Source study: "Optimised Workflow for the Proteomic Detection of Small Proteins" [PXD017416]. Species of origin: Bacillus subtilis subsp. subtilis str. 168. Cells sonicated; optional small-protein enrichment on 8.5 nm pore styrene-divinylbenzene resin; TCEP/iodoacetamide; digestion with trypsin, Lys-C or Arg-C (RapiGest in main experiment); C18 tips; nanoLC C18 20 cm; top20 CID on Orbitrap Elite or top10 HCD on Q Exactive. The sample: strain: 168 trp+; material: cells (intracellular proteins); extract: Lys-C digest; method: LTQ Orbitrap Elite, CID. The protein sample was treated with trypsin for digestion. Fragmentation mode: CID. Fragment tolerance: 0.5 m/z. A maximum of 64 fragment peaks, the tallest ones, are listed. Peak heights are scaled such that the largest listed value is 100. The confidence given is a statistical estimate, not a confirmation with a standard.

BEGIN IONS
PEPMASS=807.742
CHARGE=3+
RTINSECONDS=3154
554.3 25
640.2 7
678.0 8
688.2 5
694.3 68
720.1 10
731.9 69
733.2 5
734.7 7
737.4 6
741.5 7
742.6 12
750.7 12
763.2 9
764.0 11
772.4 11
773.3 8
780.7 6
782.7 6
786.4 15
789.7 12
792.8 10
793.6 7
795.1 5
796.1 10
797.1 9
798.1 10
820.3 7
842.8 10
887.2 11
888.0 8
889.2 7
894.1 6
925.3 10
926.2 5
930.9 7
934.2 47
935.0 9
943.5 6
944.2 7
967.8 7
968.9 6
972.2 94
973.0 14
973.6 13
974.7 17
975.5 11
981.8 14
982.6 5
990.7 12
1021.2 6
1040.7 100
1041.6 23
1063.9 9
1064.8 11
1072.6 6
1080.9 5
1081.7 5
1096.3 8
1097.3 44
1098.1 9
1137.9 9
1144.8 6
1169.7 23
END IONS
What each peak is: 554.3 y4 | 742.6 y12^2 | 842.8 y14^2 | 943.5 y16^2 | 972.2 y17^2 | 1040.7 y18^2 | 694.3 y18^3 | 1097.3 y19^2 | 731.9 y19^3 | 737.4 b7 | 934.2 b17^2 | 990.7 b18^2 | 1063.9 b19^2 | 1137.9 b20^2
Plausible peptides:
  NIIHGSDSLESAEREIN(deam)IFFK at M+1: strong, 90%
Elemental formula: C107H166N28O36; Theoretical neutral mass: 2419.2020 Da; Source protein: Nucleoside diphosphate kinase (ndk, P31103); Position in protein: 113-133